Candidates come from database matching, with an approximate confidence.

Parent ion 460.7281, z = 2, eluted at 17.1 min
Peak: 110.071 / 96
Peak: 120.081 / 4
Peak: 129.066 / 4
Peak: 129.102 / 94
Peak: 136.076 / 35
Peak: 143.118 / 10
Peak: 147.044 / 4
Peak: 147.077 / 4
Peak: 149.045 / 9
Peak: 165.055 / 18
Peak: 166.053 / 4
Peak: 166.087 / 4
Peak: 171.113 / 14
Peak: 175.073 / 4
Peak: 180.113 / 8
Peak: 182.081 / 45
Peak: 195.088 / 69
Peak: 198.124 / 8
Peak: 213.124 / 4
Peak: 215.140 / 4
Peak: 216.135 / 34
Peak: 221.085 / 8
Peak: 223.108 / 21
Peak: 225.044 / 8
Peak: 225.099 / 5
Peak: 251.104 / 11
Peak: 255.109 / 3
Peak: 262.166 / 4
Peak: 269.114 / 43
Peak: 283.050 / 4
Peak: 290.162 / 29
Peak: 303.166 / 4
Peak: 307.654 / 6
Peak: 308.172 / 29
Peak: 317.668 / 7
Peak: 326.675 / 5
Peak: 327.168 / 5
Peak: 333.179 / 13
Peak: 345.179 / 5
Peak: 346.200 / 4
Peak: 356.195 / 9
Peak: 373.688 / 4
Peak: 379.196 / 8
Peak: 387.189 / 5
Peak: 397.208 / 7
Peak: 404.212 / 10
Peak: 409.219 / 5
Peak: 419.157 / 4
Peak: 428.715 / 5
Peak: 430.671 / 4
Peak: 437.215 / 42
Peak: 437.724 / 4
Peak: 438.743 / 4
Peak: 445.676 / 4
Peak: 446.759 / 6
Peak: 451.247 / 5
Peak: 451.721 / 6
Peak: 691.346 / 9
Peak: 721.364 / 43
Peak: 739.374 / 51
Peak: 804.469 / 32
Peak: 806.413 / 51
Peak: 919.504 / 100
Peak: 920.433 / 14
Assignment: HGIESKSY, 0.99
Modifications: none
Calculated monoisotopic mass: 919.4399 Da
Precursor error: +1.8 ppm
Matched intensity: 55%
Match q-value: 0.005
Protein: Cleavage and polyadenylation specificity factor subunit 6 (CPSF6, Q16630)
Protein positions: 478-485
Organism: Homo sapiens
Observed mass: 919.442 Da
Order taken from the database: H1-G2
Explained peaks:
110.071 → immonium H
195.088 → b2
739.374 → b7
182.081 → y1
721.364 → b7-H2O
269.114 → y2
437.215 → b4
136.076 → immonium Y
216.135 → int. SK
290.162 → b3-H2O
308.172 → b3
171.113 → int. GI
251.104 → y2-H2O
143.118 → int. GI-CO
379.196 → y3-H2O
198.124 → int. SK-H2O
317.668 → b6-H2O²⁺
397.208 → y3
451.721 → p-H2O²⁺
327.168 → int. ESK-H2O
345.179 → int. ESK
387.189 → int. GIES
326.675 → b6²⁺
409.219 → a4
303.166 → int. SKS

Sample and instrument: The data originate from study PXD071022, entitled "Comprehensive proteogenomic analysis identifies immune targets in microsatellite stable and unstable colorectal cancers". Species of origin: Homo sapiens. Sample details: material: primary tumor tissue (colon); clinical group: colorectal adenocarcinoma; extract: HLA class I peptides (W6/32 immunoprecipitation). The samples were not digested with a protease. The instrument was Orbitrap Ascend.